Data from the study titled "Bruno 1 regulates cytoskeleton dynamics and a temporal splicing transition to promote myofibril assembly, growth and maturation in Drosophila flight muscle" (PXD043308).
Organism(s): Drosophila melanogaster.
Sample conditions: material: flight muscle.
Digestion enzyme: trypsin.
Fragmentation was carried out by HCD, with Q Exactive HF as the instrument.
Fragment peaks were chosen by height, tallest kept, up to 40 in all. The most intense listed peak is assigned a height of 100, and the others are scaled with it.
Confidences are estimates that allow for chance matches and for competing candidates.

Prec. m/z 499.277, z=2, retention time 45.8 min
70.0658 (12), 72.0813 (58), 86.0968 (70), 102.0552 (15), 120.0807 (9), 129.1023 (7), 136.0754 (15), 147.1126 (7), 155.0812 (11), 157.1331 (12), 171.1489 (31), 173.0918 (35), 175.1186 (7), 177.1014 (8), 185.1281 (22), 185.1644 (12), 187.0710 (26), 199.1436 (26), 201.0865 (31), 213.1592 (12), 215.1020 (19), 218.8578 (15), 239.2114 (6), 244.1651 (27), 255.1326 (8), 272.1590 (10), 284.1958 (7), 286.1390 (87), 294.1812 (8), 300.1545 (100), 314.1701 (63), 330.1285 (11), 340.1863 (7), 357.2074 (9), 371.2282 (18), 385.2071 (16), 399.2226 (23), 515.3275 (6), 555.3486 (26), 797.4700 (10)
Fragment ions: 147.1126 y1 +K | 244.1651 y2 +P | 555.3486 y5 +PTL | 797.4700 y7 +EL | 201.0865 b2 +AE | 330.1285 b3 +E | 129.1023 y1-H2O | 173.0918 a2 | 340.1863 internal ELP | 70.0658 imm. P | 86.0968 imm. L/I | 102.0552 imm. E
Top hit: AEELPTLPK
Assignment confidence: probable, 90%
Close rivals: none
Calculated mass: 996.5492 Da
Bond coverage: 5 of 8
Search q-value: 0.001
Protein match: ORF (ORF, Q8I7Q1)
Organism: Drosophila melanogaster